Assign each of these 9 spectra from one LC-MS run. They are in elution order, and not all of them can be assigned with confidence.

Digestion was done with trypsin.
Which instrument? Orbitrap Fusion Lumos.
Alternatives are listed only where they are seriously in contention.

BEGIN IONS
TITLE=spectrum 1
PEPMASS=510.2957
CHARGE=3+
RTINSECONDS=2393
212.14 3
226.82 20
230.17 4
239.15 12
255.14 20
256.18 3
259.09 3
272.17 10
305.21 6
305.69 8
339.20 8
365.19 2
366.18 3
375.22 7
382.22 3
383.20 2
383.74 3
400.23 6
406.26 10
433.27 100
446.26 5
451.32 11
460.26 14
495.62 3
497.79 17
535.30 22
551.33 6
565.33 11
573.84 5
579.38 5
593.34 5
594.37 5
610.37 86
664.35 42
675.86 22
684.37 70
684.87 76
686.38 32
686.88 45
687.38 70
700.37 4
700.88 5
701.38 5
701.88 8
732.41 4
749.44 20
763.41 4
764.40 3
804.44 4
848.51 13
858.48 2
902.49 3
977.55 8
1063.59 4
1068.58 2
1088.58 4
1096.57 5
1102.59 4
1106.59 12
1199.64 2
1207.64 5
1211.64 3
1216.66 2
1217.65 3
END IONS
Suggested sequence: (+304.21)-TEEVRPLQPR
Certainty: 99%
Could also be: none
Peak assignments:
272.17  y2+ +PR
400.23  y3+ +Q
610.37  y5+ +PL
305.69  y5++
383.74  y6++ +R
433.27  y7++ +V
497.79  y8++ +E
406.26  b1+ +(+304.21)-T
535.30  b2+ +E
664.35  b3+ +E
763.41  b4+ +V
460.26  b5++ +R
565.33  b7++ +PL
255.14  y2-NH3+
382.22  y3-H2O+
383.20  y3-NH3+
593.34  y5-NH3+
749.44  y6-NH3+
375.22  y6-NH3++
848.51  y7-NH3+
977.55  y8-NH3+
1106.59  y9-NH3+
902.49  b5-NH3+
256.18  VR internal
259.09  EE internal
339.20  PLQ internal
305.21  cleaved tag

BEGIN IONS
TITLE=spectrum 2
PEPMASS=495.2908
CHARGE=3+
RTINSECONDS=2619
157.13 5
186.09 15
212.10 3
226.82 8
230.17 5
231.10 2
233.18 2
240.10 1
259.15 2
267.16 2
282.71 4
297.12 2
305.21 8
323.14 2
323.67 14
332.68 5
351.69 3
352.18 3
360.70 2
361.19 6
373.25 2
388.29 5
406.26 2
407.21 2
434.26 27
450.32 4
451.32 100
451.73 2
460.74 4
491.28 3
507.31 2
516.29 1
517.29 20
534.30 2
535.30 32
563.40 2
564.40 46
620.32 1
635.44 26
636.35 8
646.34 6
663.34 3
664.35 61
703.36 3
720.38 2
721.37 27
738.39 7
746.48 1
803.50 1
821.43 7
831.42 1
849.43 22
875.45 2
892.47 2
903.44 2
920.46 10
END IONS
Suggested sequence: (+304.21)-ETEGQALK(+304.21)
Certainty: 99%
Could also be: none
Peak assignments:
451.32  y1+ +K(+304.21)
564.40  y2+ +L
282.71  y2++
635.44  y3+ +A
434.26  b1+ +(+304.21)-E
535.30  b2+ +T
664.35  b3+ +E
721.37  b4+ +G
849.43  b5+ +Q
920.46  b6+ +A
746.48  y4-NH3+
803.50  y5-NH3+
517.29  b2-H2O+
646.34  b3-H2O+
703.36  b4-H2O+
831.42  b5-H2O+
903.44  b6-NH3+
406.26  a1+
507.31  a2+
636.35  a3+
821.43  a5+
892.47  a6+
186.09  GQ internal
231.10  TE internal
305.21  cleaved tag

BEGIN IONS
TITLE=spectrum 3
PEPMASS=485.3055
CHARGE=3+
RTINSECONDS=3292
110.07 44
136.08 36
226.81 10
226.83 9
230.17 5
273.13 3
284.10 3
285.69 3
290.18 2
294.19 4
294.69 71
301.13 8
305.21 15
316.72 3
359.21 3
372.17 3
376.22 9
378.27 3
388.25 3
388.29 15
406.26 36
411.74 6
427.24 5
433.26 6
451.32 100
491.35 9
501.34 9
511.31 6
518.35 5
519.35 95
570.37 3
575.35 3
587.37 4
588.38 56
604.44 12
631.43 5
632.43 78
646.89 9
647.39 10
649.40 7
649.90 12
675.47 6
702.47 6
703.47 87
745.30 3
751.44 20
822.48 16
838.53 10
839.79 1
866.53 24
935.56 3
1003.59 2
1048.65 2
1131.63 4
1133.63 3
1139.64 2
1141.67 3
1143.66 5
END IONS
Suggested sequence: (+304.21)-TLIAYHK(+304.21)
Certainty: 99%
Could also be: none
Peak assignments:
451.32  y1+ +K(+304.21)
588.38  y2+ +H
294.69  y2++
751.44  y3+ +Y
376.22  y3++
822.48  y4+ +A
411.74  y4++
935.56  y5+ +I
1048.65  y6+ +L
406.26  b1+ +(+304.21)-T
519.35  b2+ +L
632.43  b3+ +I
703.47  b4+ +A
866.53  b5+ +Y
1003.59  b6+ +H
570.37  y2-H2O+
501.34  b2-H2O+
378.27  a1+
491.35  a2+
604.44  a3+
675.47  a4+
838.53  a5+
273.13  YH-CO internal
301.13  YH internal
372.17  AYH internal
110.07  Imm-H
136.08  Imm-Y
305.21  cleaved tag

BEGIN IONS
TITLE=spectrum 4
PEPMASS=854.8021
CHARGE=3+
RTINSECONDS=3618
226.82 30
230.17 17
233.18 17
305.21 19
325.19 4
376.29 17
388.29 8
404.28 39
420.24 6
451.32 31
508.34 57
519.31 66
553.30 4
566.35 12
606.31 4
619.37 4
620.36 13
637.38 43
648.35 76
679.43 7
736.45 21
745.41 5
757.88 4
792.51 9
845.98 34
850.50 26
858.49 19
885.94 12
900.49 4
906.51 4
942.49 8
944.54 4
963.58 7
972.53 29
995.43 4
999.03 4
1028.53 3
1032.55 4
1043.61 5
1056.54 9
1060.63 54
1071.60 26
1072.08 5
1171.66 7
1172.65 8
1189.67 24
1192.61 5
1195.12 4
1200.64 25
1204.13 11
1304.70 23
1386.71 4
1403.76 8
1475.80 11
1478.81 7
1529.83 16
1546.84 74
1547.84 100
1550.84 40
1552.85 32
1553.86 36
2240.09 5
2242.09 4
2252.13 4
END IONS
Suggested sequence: (+304.21)-DGEMEESK(+304.21)QQLIDK(+304.21)
Certainty: 90%
Could also be: none
Peak assignments:
451.32  y1+ +K(+304.21)
566.35  y2+ +D
679.43  y3+ +I
792.51  y4+ +L
1072.08  y13++
420.24  b1+ +(+304.21)-D
606.31  b3+ +GE
995.43  b6+ +MEE
757.88  b8++ +SK(+304.21)
885.94  b10++ +QQ
942.49  b11++ +L
999.03  b12++ +I
1056.54  b13++ +D
305.21  cleaved tag
Further peaks fit a co-eluting peptide: (+304.21)-VDEPLNVEGK(+304.21) (2+), giving y2+ 508.34, b2+ 519.31, y3+ 637.38, b3+ 648.35, y4+ 736.45, b4+ 745.41, y5+ 850.50, b5+ 858.49, y6+ 963.58, b6+ 972.53, y7+ 1060.63, b7+ 1071.60, y8+ 1189.67, b8+ 1200.64, y9+ 1304.70

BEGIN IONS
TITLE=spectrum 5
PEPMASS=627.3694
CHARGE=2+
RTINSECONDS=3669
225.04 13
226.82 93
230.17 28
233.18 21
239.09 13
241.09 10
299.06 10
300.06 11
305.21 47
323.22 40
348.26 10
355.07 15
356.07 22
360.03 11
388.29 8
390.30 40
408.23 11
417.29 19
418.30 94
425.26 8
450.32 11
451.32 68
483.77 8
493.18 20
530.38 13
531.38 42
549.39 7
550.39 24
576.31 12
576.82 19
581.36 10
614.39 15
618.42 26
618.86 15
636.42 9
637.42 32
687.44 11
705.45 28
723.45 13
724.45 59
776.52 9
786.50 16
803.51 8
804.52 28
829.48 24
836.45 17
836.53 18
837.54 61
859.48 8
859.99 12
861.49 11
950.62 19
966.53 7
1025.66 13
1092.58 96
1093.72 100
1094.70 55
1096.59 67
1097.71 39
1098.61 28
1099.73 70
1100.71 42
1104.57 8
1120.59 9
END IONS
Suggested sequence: (+304.21)-IYFTHLR
Certainty: 75%
Could also be: none
Peak assignments:
425.26  y3+ +HLR
836.45  y6+ +YFT
418.30  b1+ +(+304.21)-I
581.36  b2+ +Y
829.48  b4+ +FT
966.53  b5+ +H
483.77  b5++
408.23  y3-NH3+
390.30  a1+
618.86  parent-NH3++
305.21  cleaved tag

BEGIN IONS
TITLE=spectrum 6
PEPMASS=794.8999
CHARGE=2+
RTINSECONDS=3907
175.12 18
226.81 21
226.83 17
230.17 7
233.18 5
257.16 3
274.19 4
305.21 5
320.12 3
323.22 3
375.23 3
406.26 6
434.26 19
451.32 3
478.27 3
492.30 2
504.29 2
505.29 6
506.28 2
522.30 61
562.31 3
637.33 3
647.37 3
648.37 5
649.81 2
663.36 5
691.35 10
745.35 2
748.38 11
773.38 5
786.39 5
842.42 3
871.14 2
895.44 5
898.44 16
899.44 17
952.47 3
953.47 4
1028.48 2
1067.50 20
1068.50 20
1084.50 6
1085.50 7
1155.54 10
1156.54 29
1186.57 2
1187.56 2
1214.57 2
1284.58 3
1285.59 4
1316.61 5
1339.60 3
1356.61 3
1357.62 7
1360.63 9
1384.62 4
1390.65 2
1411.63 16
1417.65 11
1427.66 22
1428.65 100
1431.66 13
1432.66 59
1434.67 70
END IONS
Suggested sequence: (+304.21)-EAGEGFGDFTVR
Certainty: 99%
Could also be: none
Peak assignments:
175.12  y1+ +R
274.19  y2+ +V
375.23  y3+ +T
522.30  y4+ +F
637.33  y5+ +D
898.44  y8+ +GFG
1084.50  y10+ +GE
1155.54  y11+ +A
434.26  b1+ +(+304.21)-E
505.29  b2+ +A
562.31  b3+ +G
691.35  b4+ +E
748.38  b5+ +G
895.44  b6+ +F
952.47  b7+ +G
1067.50  b8+ +D
257.16  y2-NH3+
504.29  y4-H2O+
406.26  a1+
663.36  a4+
320.12  FGD internal
305.21  cleaved tag
899.44  y8+ isotope
1068.50  b8+ isotope
1085.50  y10+ isotope

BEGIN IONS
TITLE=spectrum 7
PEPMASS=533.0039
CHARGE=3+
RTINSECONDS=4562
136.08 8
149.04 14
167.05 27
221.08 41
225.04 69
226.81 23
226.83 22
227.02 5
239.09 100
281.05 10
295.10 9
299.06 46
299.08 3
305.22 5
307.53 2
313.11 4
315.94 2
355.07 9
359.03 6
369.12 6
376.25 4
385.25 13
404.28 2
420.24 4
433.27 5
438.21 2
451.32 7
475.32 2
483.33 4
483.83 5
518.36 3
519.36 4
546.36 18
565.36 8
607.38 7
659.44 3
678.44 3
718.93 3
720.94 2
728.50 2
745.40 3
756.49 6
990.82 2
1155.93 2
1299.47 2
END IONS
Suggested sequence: (+304.21)-AGIPLYLNK(+304.21)
Certainty: 90%
Could also be: none
Peak assignments:
451.32  y1+ +K(+304.21)
565.36  y2+ +N
678.44  y3+ +L
376.25  b1+ +(+304.21)-A
433.27  b2+ +G
546.36  b3+ +I
756.49  b5+ +PL
518.36  a3+
728.50  a5+
136.08  Imm-Y
305.22  cleaved tag

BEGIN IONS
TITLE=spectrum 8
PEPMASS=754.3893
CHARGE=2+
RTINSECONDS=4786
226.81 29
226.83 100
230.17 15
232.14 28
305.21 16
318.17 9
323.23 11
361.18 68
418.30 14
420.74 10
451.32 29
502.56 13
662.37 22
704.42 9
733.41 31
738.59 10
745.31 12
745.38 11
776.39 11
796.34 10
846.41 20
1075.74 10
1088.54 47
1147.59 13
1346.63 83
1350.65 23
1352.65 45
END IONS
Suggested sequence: (+304.21)-DIEAWLDEGR
Certainty: 99%
Could also be: none
Peak assignments:
232.14  y2+ +GR
361.18  y3+ +E
846.41  y7+
1088.54  y9+ +IE
662.37  b3+ +(+304.21)-DIE
733.41  b4+ +A
1147.59  b7+ +WLD
745.38  parent-H2O++
305.21  cleaved tag

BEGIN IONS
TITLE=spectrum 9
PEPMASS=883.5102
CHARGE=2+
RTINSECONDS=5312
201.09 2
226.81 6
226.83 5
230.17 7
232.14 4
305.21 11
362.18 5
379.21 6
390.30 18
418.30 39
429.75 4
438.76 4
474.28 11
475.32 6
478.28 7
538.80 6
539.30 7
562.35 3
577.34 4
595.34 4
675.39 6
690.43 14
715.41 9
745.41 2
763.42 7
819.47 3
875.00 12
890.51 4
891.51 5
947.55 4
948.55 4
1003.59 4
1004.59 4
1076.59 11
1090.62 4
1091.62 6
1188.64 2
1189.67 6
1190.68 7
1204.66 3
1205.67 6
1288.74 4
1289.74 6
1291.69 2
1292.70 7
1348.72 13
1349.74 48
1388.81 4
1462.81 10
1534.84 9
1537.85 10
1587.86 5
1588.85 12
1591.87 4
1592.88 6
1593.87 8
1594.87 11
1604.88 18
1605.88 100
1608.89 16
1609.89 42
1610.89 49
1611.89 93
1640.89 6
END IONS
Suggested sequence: (+304.21)-LGSNSLAELVVFGR
Certainty: 99%
Could also be: none
Peak assignments:
232.14  y2+ +GR
379.21  y3+ +F
478.28  y4+ +V
577.34  y5+ +V
690.43  y6+ +L
819.47  y7+ +E
890.51  y8+ +A
1003.59  y9+ +L
1090.62  y10+ +S
1204.66  y11+ +N
1291.69  y12+ +S
1348.72  y13+ +G
418.30  b1+ +(+304.21)-L
475.32  b2+ +G
562.35  b3+ +S
763.42  b5+ +NS
947.55  b7+ +LA
1076.59  b8+ +E
1189.67  b9+ +L
1288.74  b10+ +V
362.18  y3-NH3+
390.30  a1+
305.21  cleaved tag
948.55  b7+ isotope
1004.59  y9+ isotope
1190.68  b9+ isotope